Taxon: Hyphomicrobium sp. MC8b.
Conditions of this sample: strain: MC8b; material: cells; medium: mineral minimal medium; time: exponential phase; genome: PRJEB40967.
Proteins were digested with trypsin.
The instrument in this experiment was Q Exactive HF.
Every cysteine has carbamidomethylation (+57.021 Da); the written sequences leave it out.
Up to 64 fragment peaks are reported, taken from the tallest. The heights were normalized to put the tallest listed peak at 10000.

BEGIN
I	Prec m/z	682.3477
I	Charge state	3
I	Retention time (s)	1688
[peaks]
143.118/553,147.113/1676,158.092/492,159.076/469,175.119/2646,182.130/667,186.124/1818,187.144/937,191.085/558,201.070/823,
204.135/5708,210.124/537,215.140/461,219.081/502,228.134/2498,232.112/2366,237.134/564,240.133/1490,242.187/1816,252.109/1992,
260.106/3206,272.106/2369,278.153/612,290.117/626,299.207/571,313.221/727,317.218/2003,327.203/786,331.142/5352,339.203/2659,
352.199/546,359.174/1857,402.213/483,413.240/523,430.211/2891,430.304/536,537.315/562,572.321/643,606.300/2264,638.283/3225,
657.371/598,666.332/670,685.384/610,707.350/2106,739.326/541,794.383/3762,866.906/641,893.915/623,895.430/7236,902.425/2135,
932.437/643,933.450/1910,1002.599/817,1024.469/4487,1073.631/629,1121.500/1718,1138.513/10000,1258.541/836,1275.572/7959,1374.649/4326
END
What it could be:
#1 IKAVCVVHNETSTGCLTR - secure, 99%
Modifications: only the fixed ones; Chemical formula: C84H145N27O28S2; Theoretical neutral mass: 2044.0194 Da; Intensity explained: 71%; Backbone bonds with an ion: 12 of 17; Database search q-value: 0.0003
Interpreted peaks: 158.09 (y(1)-NH3); 159.08 (TG internal); 175.12 (y(1)); 186.12 (y(3)-H2O++); 187.14 (LT-CO internal); 215.14 (LT internal); 232.11 (VC-CO internal); 237.13 (VH internal); 242.19 (b(2)); 252.11 (HN internal); 260.11 (VC internal); 278.15 (b(5)-NH3++); 299.21 (KAV internal); 313.22 (b(3)); 331.14 (AVC internal); 359.17 (VCV internal); 430.21 (AVCV internal); 572.32 (b(5)); 606.30 (y(5)); 638.28 (y(11)++); 707.35 (y(6)); 794.38 (y(7)); 866.91 (y(15)++); 893.92 (y(16)-NH3++); 895.43 (y(8)); 902.43 (y(16)++); 1024.47 (y(9)); 1121.50 (y(10)-NH3); 1138.51 (y(10)); 1258.54 (y(11)-NH3); 1275.57 (y(11)); 1374.65 (y(12))